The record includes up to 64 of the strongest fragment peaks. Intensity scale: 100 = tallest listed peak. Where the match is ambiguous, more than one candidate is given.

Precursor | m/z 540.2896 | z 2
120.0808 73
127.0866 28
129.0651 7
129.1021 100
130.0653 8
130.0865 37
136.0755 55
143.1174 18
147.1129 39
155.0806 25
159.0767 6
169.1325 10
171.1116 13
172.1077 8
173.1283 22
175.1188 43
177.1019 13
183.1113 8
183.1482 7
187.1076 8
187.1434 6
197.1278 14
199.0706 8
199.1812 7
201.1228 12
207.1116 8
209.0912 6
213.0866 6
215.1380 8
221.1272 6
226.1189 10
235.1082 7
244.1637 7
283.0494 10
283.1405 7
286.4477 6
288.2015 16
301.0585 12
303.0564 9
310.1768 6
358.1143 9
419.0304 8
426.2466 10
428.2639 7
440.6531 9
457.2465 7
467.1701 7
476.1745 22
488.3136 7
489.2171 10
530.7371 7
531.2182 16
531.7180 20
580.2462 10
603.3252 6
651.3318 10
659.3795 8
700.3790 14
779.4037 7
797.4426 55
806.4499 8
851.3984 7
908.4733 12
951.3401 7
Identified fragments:
| m/z | ion |
|---|---|
| 129.1021 | y1-18 |
| 797.4426 | y7 |
| 147.1129 | y1 |
| 130.0865 | y1-17 |
| 127.0866 | a2 |
| 155.0806 | b2 |
| 700.3790 | y6 |
| 908.4733 | y8-17 |
| 651.3318 | internal PPDLLD |
| 283.1405 | b3 |
| 488.3136 | y4 |
| 603.3252 | y5 |
Possible peptides: {"GPQPPDLLDK": "99%"}
Molecular formula: C48H78N12O16 | Calculated monoisotopic mass: 1078.5659 Da | Precursor error: -1.1 ppm | Share of listed intensity explained: 35% | Order not fixed by the main ion series: G1-P2, L7-D9

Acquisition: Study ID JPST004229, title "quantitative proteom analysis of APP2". Species sampled: Arabidopsis thaliana. Proteins were cut into peptides with trypsin. How were the spectra acquired? On Orbitrap Exploris 480, using HCD.